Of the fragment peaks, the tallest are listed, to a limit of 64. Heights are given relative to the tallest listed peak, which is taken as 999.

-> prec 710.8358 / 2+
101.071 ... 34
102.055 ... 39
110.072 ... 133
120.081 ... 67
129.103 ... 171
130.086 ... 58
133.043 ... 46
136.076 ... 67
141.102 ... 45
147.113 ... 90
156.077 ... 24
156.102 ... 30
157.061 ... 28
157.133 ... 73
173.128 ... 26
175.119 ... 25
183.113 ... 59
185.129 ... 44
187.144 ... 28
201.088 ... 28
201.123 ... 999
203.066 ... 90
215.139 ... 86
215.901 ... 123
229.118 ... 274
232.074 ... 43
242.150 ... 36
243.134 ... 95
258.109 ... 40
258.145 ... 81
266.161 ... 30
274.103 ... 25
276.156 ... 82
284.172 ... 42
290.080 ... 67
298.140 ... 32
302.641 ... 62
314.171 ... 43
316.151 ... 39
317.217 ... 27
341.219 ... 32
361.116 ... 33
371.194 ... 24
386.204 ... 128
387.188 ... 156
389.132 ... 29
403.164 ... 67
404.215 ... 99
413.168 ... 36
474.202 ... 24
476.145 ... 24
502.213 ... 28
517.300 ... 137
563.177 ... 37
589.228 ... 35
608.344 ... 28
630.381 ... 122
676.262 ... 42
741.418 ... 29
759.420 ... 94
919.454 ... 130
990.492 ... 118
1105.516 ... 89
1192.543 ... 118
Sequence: DLSDAC[Carbamidomethyl]ELLQEK [almost certain]
Molecular formula: C58H97N15O24S
Theoretical neutral mass: 1419.6552 Da
Precursor mass error: +1.3 ppm
Explained intensity: 76%
Bond coverage: 10 of 11
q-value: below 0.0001
Taxon: Echinococcus multilocularis
Order not fixed by the main ion series: D1-L2
Assigned peaks:
- y1, 147.11
- y2, 276.16
- y3, 404.22
- y4, 517.30
- y5, 630.38
- y6, 759.42
- y7, 919.45
- y8, 990.49
- y9, 1105.52
- y10, 1192.54
- b2, 229.12
- b3, 316.15
- b5, 502.21
- y1-H2O, 129.10
- y1-NH3, 130.09
- y2-H2O, 258.15
- y3-H2O, 386.20
- y3-NH3, 387.19
- y6-H2O, 741.42
- b3-H2O, 298.14
- b4-H2O, 413.17
- a2, 201.12
- SD internal, 203.07
- EL-CO internal, 215.14
- AC[Carbamidomethyl] internal, 232.07
- LQ internal, 242.15
- EL internal, 243.13
- QE internal, 258.11
- SDA internal, 274.10
- C[Carbamidomethyl]E internal, 290.08
- AC[Carbamidomethyl]E internal, 361.12
- LQE internal, 371.19
- C[Carbamidomethyl]EL internal, 403.16
- AC[Carbamidomethyl]EL internal, 474.20
- DAC[Carbamidomethyl]E internal, 476.15
- imm. Q, 101.07
- imm. E, 102.06
- imm. C(cam), 133.04

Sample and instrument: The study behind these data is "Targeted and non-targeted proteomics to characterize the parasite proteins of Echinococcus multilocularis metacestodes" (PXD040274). The sample originates from Echinococcus multilocularis. The study characterises the proteome of in vitro grown Echinococcus multilocularis metacestodes, comparing vesicle tissue, vesicle fluid and conditioned culture medium, plus vesicle fluid from infected mice, and uses targeted proteomics to follow uptake of HA-tagged antigen B subunits. Recorded for this sample: material: metacestode vesicle tissue; method: nanoLC C18, Q Exactive, data-dependent label-free. Proteins were cut into peptides with trypsin. Which fragmentation method? HCD.